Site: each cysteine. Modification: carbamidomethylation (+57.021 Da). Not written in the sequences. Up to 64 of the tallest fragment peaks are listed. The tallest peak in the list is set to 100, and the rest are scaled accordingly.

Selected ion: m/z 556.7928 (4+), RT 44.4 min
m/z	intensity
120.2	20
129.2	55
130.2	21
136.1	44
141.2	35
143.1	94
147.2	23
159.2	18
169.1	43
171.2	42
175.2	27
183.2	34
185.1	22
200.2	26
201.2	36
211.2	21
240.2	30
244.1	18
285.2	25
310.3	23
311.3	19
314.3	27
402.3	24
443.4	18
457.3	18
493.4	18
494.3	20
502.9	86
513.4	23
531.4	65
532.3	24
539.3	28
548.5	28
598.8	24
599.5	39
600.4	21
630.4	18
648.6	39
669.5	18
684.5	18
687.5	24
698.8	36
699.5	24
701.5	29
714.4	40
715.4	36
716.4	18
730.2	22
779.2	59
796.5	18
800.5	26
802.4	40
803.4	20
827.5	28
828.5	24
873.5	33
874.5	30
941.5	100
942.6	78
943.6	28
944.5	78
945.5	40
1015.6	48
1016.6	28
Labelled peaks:
- 175.2: y(1) +R
- 402.3: y(3) +NL
- 531.4: y(4) +E
- 687.5: y(6) +GV
- 699.5: y(19)^3
- 669.5: b(12)^2
- 513.4: b(14)^3 or y(4)-H2O
- 630.4: y(5) or b(6)
- 136.1: Imm-Y
- 532.3: y(4)+i
Top hit: KLLTSSEDYGKDLSGVENLR
Certainty: very likely, 90%
Calculated monoisotopic mass: 2223.1383 Da | Error: +1.7 ppm | Explained intensity: 14% | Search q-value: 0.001 | Species: Exaiptasia diaphana | Neutral mass: 2223.142 Da | Residues the ladder does not order: L2-D12, L13-S14, G15-V16, N18-L19

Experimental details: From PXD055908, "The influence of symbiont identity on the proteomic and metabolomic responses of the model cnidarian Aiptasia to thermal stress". The sample is from Exaiptasia diaphana. Experimental condition: material: host tissue fraction (symbionts removed). The proteins underwent trypsin digestion. Acquired on Orbitrap Fusion Lumos with HCD. The fragment scans are low resolution (about ±0.5 m/z).